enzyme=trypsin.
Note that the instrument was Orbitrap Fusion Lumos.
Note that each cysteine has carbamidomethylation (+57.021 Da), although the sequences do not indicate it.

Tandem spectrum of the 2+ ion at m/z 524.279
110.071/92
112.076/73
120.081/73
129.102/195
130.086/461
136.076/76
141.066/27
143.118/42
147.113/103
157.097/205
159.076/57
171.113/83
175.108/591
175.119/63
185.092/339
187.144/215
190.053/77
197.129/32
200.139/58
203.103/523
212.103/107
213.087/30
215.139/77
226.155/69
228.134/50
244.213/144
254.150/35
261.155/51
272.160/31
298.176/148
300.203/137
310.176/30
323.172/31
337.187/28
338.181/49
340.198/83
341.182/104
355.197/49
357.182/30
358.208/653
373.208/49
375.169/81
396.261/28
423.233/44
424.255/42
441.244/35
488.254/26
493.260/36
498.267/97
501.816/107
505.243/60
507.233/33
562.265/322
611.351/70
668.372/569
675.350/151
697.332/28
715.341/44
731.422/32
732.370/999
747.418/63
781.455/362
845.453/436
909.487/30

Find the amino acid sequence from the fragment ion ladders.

The precursor m/z of 524.279 at charge 2+ translates to a neutral mass of 1046.543 Da.

Series: y; read from: C-terminus; start: water plus a proton (19.018):
y1 147.113: +128.095 = K
y2 261.155: +114.042 = N
y3 358.208: +97.053 = P
y4 505.243: +147.035 = M(+15.99)
y5 562.265: +57.022 = G
y6 675.350: +113.085 = L/I
y7 732.370: +57.020 = G
y8 845.453: +113.083 = L/I
Difference between MH+ and the last y ion: 202.10 = a gap consistent with T + T

Starting from a proton (1.007), the b series reads from the N-terminus:
b2 203.103: +202.096 = a gap consistent with A + M, or T + T
b4 373.208: +170.105 = a gap consistent with A + V, or G + L/I

From these steps alone: {202.096}LGLGM(+15.99)PNK. Each L may be isoleucine.

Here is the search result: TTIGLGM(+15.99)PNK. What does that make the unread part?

Gap 202.096 -> TT (202.095)
Whole peptide: calculated 1046.543 Da, measured 1046.543.

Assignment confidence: 99%
Assigned peaks:
129.10: y1-H2O
130.09: y1-NH3
143.12: internal IG-CO
147.11: y1
171.11: internal IG
175.11: a2
185.09: b2-H2O
187.14: internal TI-CO
197.13: internal TI-H2O
203.10: b2
212.10: internal PN
215.14: internal TI
228.13: internal GLG
254.15: internal TIG-H2O
261.16: y2
272.16: internal TIG
298.18: b3-H2O
338.18: y6 2+
340.20: y3-H2O
341.18: y3-NH3
355.20: b4-H2O
358.21: y3
373.21: b4
375.17: internal GLGM(+15.99)
423.23: y8 2+
441.24: y4-CH4SO
498.27: y5-CH4SO
505.24: y4
562.27: y5
611.35: y6-CH4SO
668.37: y7-CH4SO
675.35: y6
715.34: y7-NH3
732.37: y7
781.46: y8-CH4SO
845.45: y8